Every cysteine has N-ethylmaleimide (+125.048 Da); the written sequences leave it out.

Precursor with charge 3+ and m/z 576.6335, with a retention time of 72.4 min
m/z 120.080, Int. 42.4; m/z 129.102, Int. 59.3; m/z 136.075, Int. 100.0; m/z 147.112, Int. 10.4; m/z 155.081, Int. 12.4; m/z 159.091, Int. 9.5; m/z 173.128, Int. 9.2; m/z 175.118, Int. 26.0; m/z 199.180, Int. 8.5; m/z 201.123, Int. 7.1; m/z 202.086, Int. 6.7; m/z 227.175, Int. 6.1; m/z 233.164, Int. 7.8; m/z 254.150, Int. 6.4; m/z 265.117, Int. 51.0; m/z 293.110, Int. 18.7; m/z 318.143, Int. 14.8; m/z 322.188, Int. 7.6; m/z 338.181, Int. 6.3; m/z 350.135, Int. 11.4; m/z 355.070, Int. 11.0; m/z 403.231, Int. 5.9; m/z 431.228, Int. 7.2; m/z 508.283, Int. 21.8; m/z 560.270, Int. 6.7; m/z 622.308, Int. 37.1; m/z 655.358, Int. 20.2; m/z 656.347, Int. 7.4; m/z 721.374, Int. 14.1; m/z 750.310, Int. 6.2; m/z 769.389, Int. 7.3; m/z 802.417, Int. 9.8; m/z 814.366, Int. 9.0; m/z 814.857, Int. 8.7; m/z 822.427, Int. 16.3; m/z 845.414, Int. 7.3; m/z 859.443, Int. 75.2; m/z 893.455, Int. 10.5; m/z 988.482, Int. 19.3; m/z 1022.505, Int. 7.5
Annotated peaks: y1 +R = 175.118, y2 +F = 322.188, y4 +NW = 622.308, y5 +V = 721.374, y6 +T = 822.427, y7 +A = 893.455, y8 +E = 1022.505, PGY internal = 318.143, PGYL internal = 431.228, PGYLE internal = 560.270, imm. F = 120.080, imm. Y = 136.075, imm. W = 159.091
Assignment: FKPGYLEATVNWFR
Certainty: 0.99
Runners-up: none
Chemical formula: C84H118N20O20
Share of listed intensity explained: 41%
Cleavages seen: 7 of 13
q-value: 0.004
Protein: inorganic diphosphatase (Ppa2, D4A830)
Protein positions: 221-234
Taxon: Rattus norvegicus
Measured neutral mass: 1726.879 Da
Stretches of unproven order: F1-L6, N11-W12
Looks chimeric with: YEGFFGLYR (2+), giving b2 = 293.110, y2 = 338.181, b3 = 350.135, y4 = 508.283, y5 = 655.358, y6 = 802.417, y7 = 859.443, y8 = 988.482

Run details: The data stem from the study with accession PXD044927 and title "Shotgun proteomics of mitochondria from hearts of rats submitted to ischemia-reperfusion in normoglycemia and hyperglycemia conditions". This sample is of Rattus norvegicus origin. Recorded for this sample: material: cardiac mitochondria; treatment: ex vivo ischemia-reperfusion; medium: hyperglycemic Krebs-Henseleit buffer. enzyme=trypsin. Instrument: Q Exactive HF.